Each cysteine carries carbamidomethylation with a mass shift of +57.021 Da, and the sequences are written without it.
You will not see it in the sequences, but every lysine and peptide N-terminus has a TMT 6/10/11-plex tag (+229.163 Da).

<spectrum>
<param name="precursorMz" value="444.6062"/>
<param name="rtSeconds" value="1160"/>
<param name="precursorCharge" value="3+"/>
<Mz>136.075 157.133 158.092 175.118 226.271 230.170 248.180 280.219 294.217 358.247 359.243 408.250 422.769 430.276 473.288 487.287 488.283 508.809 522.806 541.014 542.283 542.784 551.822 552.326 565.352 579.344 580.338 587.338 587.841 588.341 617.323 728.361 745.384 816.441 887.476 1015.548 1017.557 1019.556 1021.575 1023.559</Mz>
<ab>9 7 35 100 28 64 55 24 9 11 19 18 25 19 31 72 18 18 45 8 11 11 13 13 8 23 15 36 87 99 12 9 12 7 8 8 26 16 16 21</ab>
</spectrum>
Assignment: KQEEALR [secure, 99%]
Modifications: only the fixed ones
Elemental formula: C52[13C]8H104N14[15N]2O17
Theoretical neutral mass: 1330.7974 Da
Precursor mass error: -0.5 ppm
Intensity explained: 43%
Bonds covered: 6 of 6
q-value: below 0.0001
Annotated peaks: y1-NH3 = 158.092 | y1 = 175.118 | tag ion = 230.170 | b1²⁺ = 294.217 | b2²⁺ = 358.247 | y3 = 359.243 | b3²⁺ = 422.769 | b4²⁺ = 487.287 | y4 = 488.283 | b5²⁺ = 522.806 | b6²⁺ = 579.344 | y5 = 617.323 | y6-NH3 = 728.361 | y6 = 745.384

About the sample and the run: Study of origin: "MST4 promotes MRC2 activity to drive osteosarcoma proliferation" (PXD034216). Species sampled: Homo sapiens. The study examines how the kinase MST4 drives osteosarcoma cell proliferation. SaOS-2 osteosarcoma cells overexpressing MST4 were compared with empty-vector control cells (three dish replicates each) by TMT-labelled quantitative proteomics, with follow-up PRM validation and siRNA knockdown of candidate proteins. Conditions of this sample: strain: SaOS-2; material: osteosarcoma cells; tmt mix: MST4 overexpression and empty vector control, three replicates each. The sample was digested using trypsin. Acquisition details: instrument Orbitrap Fusion, fragmentation HCD.